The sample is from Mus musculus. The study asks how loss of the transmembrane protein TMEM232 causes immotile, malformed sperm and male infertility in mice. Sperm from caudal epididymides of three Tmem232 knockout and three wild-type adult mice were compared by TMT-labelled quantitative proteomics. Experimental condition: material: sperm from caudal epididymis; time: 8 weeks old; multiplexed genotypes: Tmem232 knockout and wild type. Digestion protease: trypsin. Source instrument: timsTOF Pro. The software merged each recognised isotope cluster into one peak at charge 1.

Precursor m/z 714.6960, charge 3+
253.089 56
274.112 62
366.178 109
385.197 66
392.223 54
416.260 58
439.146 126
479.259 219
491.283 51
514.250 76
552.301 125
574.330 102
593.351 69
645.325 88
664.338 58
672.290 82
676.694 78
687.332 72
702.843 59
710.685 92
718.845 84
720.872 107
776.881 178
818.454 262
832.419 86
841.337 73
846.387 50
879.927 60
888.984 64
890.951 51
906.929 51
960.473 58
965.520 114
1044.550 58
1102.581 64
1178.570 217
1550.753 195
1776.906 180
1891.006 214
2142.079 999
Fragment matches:
416.260  y4
574.330  y6
818.454  y8
965.520  y9
1102.581  y10
1550.753  y14
832.419  y15++
1776.906  y16
253.089  b2
366.178  b3
479.259  b4
2142.079  prec
Potential peptides:
1) DHILLFN(deam)DAHFLMASLGAR: medium, 80%
2) something else: very low, 20%
Precursor neutral mass: 2141.066 Da